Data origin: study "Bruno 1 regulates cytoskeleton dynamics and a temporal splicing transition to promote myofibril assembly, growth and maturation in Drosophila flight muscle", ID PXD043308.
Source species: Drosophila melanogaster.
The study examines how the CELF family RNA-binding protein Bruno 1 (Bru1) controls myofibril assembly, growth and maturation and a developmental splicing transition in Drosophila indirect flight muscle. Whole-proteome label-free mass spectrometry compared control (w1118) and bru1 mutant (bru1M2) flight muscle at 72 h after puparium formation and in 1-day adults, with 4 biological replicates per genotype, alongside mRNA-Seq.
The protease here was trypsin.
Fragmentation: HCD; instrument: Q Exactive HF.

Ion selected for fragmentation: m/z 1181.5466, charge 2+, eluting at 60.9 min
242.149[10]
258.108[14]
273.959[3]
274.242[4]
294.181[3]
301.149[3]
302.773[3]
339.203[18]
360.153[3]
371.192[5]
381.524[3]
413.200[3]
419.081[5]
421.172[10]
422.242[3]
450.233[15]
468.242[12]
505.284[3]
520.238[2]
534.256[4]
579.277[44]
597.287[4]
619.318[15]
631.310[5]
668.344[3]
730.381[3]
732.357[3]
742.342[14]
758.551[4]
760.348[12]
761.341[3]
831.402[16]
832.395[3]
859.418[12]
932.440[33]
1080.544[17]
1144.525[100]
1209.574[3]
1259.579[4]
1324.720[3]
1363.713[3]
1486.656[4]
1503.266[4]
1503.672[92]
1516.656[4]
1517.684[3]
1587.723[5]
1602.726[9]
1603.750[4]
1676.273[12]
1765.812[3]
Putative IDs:
#1 EPIQEYVPFDPDTPDQSASAR (confidence 90%)
Modifications: none
Elemental formula: C103H152N26O38
Precursor mass error: +1.1 ppm
Explained intensity: 81%
Bond coverage: 8 of 20
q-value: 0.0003
Residues whose order the peaks leave open: E1-Q4, P8-D10, P11-D12, P14-D15, Q16-R21
What each peak is: int(IQ) at 242.149, int(QE) at 258.108, int(PIQ) at 339.203, int(PFD) at 360.153, int(IQE) at 371.192, int(QEY) at 421.172, b4-H2O at 450.233, b4 at 468.242, int(QEYV) at 520.238, int(IQEY) at 534.256, b5-H2O at 579.277, b5 at 597.287, y6 at 619.318, int(PIQEY) at 631.310, int(PIQEYV) at 730.381, a6 at 732.357, b6-H2O at 742.342, b6 at 760.348, y8 at 831.402, b7 at 859.418, y9 at 932.440, y11 at 1144.525, y14-NH3 at 1486.656, y14 at 1503.672, y15 at 1602.726, y16 at 1765.812